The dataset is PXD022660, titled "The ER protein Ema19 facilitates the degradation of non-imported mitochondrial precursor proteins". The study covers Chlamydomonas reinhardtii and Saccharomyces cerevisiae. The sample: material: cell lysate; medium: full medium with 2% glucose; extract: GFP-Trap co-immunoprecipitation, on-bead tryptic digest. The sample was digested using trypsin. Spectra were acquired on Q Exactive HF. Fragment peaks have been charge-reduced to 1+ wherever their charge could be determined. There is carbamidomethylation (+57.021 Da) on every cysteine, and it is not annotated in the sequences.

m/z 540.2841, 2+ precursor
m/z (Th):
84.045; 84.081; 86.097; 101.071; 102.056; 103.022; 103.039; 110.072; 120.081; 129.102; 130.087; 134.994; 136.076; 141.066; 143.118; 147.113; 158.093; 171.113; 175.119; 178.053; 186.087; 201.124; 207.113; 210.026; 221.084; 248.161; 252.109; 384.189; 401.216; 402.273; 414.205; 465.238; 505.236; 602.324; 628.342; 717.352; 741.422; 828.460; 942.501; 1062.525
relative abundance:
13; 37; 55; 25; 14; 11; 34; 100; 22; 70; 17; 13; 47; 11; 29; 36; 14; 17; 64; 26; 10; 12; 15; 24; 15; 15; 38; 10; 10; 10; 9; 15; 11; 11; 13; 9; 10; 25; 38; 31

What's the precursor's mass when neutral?
It comes to 1078.554 Da, via (m/z − 1.00728) × 2.

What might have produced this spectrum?
- HNSIINPER - firm

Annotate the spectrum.
110.07 (H immonium); 175.12 (y1); 86.10 (L/I immonium); 252.11 (b2); 942.50 (y8); 828.46 (y7); 102.06 (E immonium); 158.09 (y1-NH3); 84.05 (E-H2O immonium); 628.34 (y5); 384.19 (y3-NH3); 401.22 (y3); 741.42 (y6)

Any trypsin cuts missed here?
No, none.

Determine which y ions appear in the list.
y1, y3, y5, y6, y7 and y8.

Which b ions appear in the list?
b2.

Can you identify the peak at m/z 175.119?
m/z 175.119 is identified as y1, representing the last residue (R), charge 1+.